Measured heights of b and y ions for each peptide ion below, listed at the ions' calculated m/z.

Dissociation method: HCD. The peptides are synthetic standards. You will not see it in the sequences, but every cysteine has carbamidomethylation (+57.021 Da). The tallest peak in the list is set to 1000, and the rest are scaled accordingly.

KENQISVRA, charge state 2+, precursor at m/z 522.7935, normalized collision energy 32
916.485/1000 y8
799.431/23 b7
787.442/955 y7
673.399/250 y6
613.330/68 b5
545.341/364 y5
478.270/91 b8²⁺
432.257/432 y4
372.188/45 b3
345.224/45 y3
258.145/91 b2
246.156/91 y2

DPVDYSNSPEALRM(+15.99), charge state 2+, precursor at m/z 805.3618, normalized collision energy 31
1444.670/10 b13
1397.637/70 y12
1298.568/420 y11
1183.541/260 y10
1020.478/470 y9
933.446/240 y8
878.353/90 b8
819.403/290 y7
791.321/30 b7
747.848/70 y13²⁺
732.371/570 y6
677.278/130 b6
635.318/40 y5
590.246/330 b5
506.276/140 y4
435.238/110 y3
427.182/1000 b4
322.154/200 y2
312.155/730 b3
213.087/620 b2
166.053/50 y1

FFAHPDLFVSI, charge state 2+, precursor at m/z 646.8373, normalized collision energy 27
1161.573/150 b10
1074.541/990 b9
998.531/20 y9
975.472/750 b8
828.404/200 b7
790.435/10 y7
715.320/30 b6
581.290/110 b10²⁺
537.774/40 b9²⁺
503.240/120 b4
488.240/100 b8²⁺
318.202/50 y3
295.144/10 b2
219.134/1000 y2
132.102/210 y1
110.071/20 immonium H

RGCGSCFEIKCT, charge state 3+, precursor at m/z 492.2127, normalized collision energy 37
1067.440/40 b9
954.356/300 b8
825.313/230 b7
678.245/910 b6
521.275/290 y4
518.214/1000 b5
431.182/610 b4
408.191/600 y3
374.160/230 b3
280.096/640 y2
259.611/150 b5²⁺
216.095/50 b4²⁺
214.130/40 b2
187.584/120 b3²⁺
120.066/300 y1

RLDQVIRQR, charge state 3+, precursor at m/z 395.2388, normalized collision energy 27
612.346/149 b5
572.363/21 y4
514.304/585 y8²⁺
513.278/415 b4
505.299/74 b8²⁺
459.279/32 y3
457.762/170 y7²⁺
441.269/96 b7²⁺
400.248/1000 y6²⁺
385.219/553 b3
363.219/64 b6²⁺
303.178/74 y2
286.685/32 y4²⁺
270.192/32 b2
257.143/21 b4²⁺
175.119/287 y1

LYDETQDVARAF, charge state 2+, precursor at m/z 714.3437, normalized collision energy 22
1314.596/69 y11
1262.601/69 b11
1191.564/138 b10
1151.533/1000 y10
1036.506/345 y9
1035.463/92 b9
964.426/115 b8
907.463/506 y8
865.357/69 b7
806.416/379 y7
750.330/80 b6
678.357/448 y6
657.802/218 y11²⁺
631.804/851 b11²⁺
622.272/218 b5
596.286/621 b10²⁺
521.224/299 b4
464.262/483 y4
393.224/299 y3
392.182/333 b3
277.155/575 b2
237.123/184 y2
166.086/356 y1

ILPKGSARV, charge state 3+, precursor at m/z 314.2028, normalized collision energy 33
714.426/70 y7
617.373/560 y6
489.278/1000 y5
432.257/60 y4
357.716/150 y7²⁺
345.224/30 y3
309.190/110 y6²⁺
274.187/10 y2
227.175/20 b2

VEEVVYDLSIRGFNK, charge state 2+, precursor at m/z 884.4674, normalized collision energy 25
1507.779/40 b13
1311.706/530 y11
1303.689/140 b11
1212.637/1000 y10
1049.574/510 y9
947.472/60 b8
934.547/580 y8
834.933/200 y14²⁺
834.388/240 b7
821.463/350 y7
811.415/40 b14²⁺
770.412/470 y13²⁺
734.431/120 y6
719.361/120 b6
705.891/350 y12²⁺
656.356/220 y11²⁺
621.347/210 y5
606.822/40 y10²⁺
556.298/340 b5
465.246/160 y4
457.229/920 b4
358.161/760 b3
261.156/170 y2
229.118/360 b2
147.113/60 y1

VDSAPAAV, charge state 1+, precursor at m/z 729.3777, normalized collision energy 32
612.299/40 b7
541.262/40 b6
470.225/40 b5
428.250/40 y5
373.172/40 b4
357.213/1000 y4
302.135/90 b3
260.160/60 y3
215.103/60 b2
189.123/80 y2

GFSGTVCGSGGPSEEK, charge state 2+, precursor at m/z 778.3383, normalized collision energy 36
1351.579/70 y14
1264.547/80 y13
1207.526/70 y12
1106.478/280 y11
1007.410/1000 y10
847.379/700 y9
790.358/240 y8
703.326/390 y7
646.304/290 y6
589.283/410 y5
549.267/20 b6
504.209/40 y10²⁺
492.230/50 y4
450.198/60 b5
405.198/80 y3
349.151/50 b4
292.129/110 b3
276.155/130 y2
205.097/220 b2
147.113/80 y1

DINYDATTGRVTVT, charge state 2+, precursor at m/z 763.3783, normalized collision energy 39
1297.638/125 y12
1183.595/208 y11
1107.506/83 b10
1020.532/667 y10
905.505/792 y9
834.468/500 y8
733.420/417 y7
632.373/333 y6
575.351/83 y5
506.225/83 b4
343.161/542 b3
229.118/1000 b2
219.134/125 y2
120.066/83 y1

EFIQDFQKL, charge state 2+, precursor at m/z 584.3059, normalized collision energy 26
1038.562/60 y8
1036.510/80 b8
908.415/80 b7
891.493/630 y7
780.356/50 b6
778.409/1000 y6
650.351/730 y5
535.324/200 y4
519.785/40 y8²⁺
518.759/40 b8²⁺
518.261/100 b4
446.250/230 y7²⁺
390.202/120 b3
389.708/120 y6²⁺
388.255/130 y3
277.118/560 b2
260.197/530 y2
132.102/220 y1

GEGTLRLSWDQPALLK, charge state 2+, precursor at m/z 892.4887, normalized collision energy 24
1637.865/167 b15
1524.781/333 b14
1411.696/167 b13
1243.607/500 b11
1115.548/1000 b10
819.436/333 b15²⁺
799.457/500 y14²⁺
762.894/500 b14²⁺
706.352/500 b13²⁺
670.833/83 b12²⁺
669.429/667 y6
622.307/83 b11²⁺
541.371/417 y5
373.281/167 y3
260.197/417 y2
147.113/250 y1

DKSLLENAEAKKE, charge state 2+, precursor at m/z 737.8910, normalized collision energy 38
1231.653/151 y11
1144.621/61 y10
1031.537/202 y9
1000.495/40 b9
918.453/212 y8
871.452/30 b8
789.410/162 y7
686.372/61 b6
680.378/20 y12²⁺
675.367/131 y6
616.330/30 y11²⁺
604.330/121 y5
475.287/344 y4
444.245/212 b4
404.250/444 y3
331.161/576 b3
276.155/1000 y2
244.129/818 b2
148.060/81 y1